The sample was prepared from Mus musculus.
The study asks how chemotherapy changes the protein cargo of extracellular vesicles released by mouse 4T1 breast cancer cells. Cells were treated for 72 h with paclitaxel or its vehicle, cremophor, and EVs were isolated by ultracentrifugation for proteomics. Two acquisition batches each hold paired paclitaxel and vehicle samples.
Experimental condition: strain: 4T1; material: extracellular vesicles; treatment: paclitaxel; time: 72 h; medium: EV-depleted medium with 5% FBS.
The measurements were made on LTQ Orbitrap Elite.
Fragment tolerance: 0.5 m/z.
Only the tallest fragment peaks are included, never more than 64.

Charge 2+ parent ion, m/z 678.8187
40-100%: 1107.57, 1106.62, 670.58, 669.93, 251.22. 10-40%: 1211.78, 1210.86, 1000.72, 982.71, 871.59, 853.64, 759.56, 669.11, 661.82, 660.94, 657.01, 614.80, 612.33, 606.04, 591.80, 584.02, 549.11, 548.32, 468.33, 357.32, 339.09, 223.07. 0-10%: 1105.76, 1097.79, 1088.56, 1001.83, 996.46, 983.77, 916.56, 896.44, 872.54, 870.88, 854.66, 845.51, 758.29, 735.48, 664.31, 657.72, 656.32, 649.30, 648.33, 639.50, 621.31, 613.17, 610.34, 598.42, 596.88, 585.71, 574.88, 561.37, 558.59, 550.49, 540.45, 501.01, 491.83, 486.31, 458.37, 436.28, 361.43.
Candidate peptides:
  (ac)-RSNTSFSC(cam)ISR [40%]
  anything else [60%]
What each peak is: y3-18 = 357.32; b4 = 501.01; b9(2+) = 548.32; b10(2+) = 591.80; precursor-18(2+) = 669.93; b6 = 735.48